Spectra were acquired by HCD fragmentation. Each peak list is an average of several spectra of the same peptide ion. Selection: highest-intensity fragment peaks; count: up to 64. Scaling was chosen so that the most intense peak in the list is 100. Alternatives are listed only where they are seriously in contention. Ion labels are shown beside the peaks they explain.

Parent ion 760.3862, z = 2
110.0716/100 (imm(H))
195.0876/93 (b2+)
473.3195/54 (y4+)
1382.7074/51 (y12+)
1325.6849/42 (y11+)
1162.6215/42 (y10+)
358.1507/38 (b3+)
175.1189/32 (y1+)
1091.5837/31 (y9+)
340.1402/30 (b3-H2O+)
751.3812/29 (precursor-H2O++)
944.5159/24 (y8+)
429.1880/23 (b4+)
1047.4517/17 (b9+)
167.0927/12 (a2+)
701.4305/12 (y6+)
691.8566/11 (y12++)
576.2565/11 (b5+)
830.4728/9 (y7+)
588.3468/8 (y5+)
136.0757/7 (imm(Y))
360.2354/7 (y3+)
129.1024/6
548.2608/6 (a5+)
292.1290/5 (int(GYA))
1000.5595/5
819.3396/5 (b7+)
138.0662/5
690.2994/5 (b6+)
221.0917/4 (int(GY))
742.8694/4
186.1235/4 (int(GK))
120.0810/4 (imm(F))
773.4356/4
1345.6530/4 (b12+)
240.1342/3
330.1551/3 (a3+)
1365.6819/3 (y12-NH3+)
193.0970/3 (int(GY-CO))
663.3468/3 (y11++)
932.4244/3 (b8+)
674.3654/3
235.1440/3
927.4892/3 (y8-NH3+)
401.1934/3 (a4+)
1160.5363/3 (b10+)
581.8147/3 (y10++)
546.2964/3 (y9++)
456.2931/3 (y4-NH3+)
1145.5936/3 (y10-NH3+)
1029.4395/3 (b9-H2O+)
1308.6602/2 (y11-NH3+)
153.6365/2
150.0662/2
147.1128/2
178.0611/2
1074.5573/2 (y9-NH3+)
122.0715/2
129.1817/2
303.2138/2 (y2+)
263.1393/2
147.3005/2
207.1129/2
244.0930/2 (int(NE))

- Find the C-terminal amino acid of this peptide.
  That is arginine (R).

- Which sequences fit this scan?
  HGYAFNELDLGKR (near certain, 99%)